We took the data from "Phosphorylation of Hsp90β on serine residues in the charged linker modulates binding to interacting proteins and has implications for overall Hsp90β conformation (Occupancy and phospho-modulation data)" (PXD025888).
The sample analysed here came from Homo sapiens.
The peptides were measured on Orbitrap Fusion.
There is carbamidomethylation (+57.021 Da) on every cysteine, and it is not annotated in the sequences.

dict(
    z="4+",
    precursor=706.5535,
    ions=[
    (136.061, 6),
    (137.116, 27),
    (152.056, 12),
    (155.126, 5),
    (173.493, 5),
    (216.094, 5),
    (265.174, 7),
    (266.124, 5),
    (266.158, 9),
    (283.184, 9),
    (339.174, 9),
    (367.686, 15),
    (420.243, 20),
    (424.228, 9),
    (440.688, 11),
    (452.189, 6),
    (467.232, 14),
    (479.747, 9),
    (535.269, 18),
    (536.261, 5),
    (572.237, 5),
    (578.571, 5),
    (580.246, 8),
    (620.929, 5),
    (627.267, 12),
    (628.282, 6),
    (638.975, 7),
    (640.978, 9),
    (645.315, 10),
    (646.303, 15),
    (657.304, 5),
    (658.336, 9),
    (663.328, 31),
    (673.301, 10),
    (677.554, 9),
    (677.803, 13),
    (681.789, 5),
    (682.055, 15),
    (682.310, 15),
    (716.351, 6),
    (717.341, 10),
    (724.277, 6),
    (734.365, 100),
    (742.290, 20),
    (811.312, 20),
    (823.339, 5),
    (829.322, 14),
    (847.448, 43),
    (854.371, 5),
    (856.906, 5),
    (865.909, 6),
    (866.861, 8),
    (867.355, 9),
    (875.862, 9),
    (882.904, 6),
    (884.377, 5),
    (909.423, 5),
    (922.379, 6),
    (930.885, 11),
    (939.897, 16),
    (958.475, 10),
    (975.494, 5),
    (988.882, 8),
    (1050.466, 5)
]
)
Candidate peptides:
#1 K(+8)SDGACDS(ph)PSSDK(+8)ENSSQIAQDHQK(+8) [very low]
#2 K(+8)SDGACDSPSS(ph)DK(+8)ENSSQIAQDHQK(+8) [very low]
#3 K(+8)SDGACDSPSSDK(+8)ENSS(ph)QIAQDHQK(+8) [very low]
#4 K(+8)SDGACDSPSSDK(+8)ENS(ph)SQIAQDHQK(+8) [very low]
The fragments leave the site open.
Species: Homo sapiens
Precursor neutral mass: 2822.185 Da
Assignments, assuming the first:
155.13  y1
283.18  y2
420.24  y3
535.27  y4
663.33  y5
734.37  y6
367.69  y6 2+
847.45  y7
424.23  y7 2+
865.91  y15 2+
909.42  y16 2+
638.98  y17 3+
867.36  y23 3+
339.17  b3
467.23  b5
627.27  b6
742.29  b7
988.88  b18 2+
137.12  y1-H2O
265.17  y2-H2O
266.16  y2-NH3
645.32  y5-H2O
646.30  y5-NH3
716.35  y6-H2O
717.34  y6-NH3
958.48  y8-NH3
479.75  y8-NH3 2+
856.91  y15-H2O 2+
724.28  b7-H2O
811.31  b8-H3PO4
875.86  b17-H3PO4 2+
682.06  p-H3PO4 4+
216.09  internal SQ
266.12  internal HQ
452.19  internal AQDH
682.31  p-H3PO4 4+ 13C